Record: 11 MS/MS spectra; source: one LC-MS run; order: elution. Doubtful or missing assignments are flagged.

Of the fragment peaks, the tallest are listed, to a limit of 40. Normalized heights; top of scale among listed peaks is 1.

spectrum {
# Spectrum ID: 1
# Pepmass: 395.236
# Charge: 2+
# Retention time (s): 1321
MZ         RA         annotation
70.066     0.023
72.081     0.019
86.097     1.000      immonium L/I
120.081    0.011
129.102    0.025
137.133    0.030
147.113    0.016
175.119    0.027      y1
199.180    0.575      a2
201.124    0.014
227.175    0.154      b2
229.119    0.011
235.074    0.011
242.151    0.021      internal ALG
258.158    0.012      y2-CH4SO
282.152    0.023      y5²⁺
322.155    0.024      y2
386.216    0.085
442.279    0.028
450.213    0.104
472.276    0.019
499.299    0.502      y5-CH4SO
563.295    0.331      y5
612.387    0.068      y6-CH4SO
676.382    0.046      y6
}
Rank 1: LIALGM[Oxidation]R, toss-up

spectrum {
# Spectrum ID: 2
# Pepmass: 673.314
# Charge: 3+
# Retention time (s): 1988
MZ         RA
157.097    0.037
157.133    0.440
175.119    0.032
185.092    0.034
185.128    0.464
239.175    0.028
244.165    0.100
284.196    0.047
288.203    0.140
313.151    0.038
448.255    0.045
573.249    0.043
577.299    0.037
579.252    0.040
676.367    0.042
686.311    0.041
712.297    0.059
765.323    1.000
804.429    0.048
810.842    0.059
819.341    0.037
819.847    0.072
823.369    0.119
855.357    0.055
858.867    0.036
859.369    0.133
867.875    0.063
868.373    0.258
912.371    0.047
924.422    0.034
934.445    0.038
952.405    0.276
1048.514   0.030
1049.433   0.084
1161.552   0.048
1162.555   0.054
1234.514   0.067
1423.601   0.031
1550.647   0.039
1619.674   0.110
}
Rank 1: not identified
Several fragments fit a peptide of similar m/z: AINNEQVEGFPK [z=2] - b2 185.128, y2 244.165, y4 448.255, y5 577.299, y6 676.367, y7 804.429, y10 1161.552

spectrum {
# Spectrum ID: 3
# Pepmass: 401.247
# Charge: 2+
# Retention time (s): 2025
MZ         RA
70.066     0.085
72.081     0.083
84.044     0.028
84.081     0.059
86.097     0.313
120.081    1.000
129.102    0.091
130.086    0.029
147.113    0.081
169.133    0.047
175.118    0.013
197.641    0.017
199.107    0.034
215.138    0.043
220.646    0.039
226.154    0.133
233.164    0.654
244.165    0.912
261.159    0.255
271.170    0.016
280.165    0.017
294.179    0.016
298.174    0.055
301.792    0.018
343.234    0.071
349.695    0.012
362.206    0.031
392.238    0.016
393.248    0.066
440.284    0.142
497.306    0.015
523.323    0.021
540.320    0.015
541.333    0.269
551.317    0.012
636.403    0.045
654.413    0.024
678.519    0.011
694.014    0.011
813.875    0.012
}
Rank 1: unknown

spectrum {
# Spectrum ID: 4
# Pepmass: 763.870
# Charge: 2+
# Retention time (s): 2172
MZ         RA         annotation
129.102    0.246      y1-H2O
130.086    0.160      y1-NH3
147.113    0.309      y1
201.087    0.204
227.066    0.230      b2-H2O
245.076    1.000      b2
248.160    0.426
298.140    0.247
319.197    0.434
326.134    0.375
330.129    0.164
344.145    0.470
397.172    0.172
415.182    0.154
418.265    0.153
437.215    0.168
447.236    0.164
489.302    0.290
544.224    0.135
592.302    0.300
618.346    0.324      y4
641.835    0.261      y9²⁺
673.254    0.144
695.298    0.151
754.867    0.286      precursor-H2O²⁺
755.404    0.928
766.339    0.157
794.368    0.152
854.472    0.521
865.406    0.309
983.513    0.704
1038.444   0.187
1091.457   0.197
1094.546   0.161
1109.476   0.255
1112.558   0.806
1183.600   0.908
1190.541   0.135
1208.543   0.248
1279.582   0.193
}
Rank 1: DELEHREREWK, likely

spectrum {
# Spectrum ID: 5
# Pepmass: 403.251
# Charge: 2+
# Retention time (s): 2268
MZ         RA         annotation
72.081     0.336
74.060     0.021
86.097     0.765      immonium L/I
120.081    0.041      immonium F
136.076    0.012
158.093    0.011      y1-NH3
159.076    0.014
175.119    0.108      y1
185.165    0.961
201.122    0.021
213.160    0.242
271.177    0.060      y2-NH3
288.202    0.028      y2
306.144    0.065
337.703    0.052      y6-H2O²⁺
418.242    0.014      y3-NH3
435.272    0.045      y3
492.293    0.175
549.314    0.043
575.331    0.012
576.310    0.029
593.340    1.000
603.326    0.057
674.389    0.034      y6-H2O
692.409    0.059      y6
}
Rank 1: LIGSFIR, likely

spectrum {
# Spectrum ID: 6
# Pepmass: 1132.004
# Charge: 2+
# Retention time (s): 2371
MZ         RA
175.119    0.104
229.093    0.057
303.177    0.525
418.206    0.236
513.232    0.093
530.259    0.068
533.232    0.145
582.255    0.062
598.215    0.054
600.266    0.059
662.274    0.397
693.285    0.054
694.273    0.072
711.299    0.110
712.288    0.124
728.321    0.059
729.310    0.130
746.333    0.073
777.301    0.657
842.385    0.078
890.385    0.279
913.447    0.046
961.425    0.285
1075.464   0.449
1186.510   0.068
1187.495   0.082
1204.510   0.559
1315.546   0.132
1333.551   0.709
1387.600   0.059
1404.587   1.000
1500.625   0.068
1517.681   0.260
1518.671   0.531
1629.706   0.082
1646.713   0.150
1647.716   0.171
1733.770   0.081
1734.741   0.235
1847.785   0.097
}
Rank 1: none found

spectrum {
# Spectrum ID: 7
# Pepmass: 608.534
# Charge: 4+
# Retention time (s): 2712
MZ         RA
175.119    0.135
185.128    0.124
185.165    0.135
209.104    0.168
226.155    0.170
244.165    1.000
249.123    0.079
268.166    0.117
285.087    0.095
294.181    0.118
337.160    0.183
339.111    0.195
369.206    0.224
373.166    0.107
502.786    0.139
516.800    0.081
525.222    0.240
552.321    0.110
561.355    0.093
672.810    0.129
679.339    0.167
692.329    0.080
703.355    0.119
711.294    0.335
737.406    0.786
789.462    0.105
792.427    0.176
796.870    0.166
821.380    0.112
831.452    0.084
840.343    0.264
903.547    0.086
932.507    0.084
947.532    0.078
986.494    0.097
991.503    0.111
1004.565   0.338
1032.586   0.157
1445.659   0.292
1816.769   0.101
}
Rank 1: no confident match
Several fragments fit a peptide of similar m/z: AHQMGWEFTENDGHIEQQFK [z=4] - b2 209.104, y2 294.181, b3 337.160, b5 525.222, y5 679.339, y6 792.427, b7 840.343, y12 1445.659

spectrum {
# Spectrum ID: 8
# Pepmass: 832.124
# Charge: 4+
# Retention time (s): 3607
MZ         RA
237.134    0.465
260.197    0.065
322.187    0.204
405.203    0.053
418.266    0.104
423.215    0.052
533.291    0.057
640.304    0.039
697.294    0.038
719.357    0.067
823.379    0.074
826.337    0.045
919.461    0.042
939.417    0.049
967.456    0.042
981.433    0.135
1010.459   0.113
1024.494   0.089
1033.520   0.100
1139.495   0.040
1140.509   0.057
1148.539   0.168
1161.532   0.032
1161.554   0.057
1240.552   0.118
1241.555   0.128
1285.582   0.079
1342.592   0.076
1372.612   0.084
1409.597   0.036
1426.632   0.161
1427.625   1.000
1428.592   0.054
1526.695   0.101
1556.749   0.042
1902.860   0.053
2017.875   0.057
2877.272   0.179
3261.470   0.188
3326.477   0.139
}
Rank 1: not identified

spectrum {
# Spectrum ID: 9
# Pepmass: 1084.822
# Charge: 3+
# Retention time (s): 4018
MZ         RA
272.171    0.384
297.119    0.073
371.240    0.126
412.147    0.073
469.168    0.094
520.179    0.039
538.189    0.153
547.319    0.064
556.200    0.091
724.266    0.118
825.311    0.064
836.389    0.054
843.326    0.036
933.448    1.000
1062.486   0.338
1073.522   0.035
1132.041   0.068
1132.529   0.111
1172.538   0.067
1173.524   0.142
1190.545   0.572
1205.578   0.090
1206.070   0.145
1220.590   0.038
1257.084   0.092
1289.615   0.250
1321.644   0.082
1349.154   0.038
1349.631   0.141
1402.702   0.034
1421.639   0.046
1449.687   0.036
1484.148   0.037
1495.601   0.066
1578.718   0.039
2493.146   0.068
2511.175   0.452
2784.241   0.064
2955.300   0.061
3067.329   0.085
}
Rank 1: not identified

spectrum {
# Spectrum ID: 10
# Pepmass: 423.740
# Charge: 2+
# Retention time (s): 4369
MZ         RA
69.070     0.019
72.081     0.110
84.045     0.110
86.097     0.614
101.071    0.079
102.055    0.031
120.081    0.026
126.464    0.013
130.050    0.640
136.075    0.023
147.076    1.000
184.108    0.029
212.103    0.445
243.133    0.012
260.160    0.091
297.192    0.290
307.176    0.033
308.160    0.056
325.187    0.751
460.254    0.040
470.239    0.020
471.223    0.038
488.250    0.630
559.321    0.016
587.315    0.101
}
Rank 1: no reliable match

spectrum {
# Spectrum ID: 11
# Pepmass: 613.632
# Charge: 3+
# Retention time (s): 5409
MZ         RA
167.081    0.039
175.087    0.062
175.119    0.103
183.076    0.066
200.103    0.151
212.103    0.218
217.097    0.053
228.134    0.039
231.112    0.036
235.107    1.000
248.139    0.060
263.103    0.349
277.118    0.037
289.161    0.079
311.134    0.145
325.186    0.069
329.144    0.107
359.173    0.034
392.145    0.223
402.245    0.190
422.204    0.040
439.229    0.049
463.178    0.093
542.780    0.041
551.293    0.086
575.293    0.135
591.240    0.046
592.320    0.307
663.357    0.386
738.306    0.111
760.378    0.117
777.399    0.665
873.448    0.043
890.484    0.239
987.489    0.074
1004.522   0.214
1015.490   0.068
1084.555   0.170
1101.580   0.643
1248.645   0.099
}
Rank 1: unknown

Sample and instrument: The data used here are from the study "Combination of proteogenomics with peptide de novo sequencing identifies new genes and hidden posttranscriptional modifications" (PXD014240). Organism of origin: Sordaria macrospora. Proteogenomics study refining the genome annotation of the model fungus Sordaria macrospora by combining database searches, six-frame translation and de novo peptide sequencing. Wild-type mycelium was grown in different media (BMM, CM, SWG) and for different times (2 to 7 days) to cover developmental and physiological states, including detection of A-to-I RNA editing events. Conditions of this sample: strain: R19027 (wild type); genotype: wild type; genome: PRJNA391581; material: mycelium; time: 7 days; medium: BMM liquid medium; method: trypsin digestion, pH 8. Proteins were subjected to digestion with trypsin.